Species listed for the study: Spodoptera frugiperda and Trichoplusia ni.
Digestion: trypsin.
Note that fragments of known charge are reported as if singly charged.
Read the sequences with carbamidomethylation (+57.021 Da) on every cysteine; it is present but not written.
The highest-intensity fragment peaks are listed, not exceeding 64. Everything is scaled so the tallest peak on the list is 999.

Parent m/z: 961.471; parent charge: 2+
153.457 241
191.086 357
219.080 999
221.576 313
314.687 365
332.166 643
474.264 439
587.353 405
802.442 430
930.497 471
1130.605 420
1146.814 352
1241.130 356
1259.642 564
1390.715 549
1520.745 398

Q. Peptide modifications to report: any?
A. Nope.

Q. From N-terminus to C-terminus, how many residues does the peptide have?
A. It has 17 residues.

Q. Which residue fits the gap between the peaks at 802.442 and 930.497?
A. A gap of 128.055 fits glutamine (Q), residue mass 128.059.

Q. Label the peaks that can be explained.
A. a2 = 191.09; b2 = 219.08; b3 = 332.17; y4 = 474.26; y5 = 587.35; y7 = 802.44; y8 = 930.50; y10 = 1130.61; y11 = 1259.64; y12 = 1390.72

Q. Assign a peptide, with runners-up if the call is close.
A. SMLAEMESLQSQIQQAK
Est. probability: 0.99
Other candidates: none close

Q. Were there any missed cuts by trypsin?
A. It has none.

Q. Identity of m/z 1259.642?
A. That peak, m/z 1259.642, is y11: the last 11 residues (ESLQSQIQQAK), charge 1+.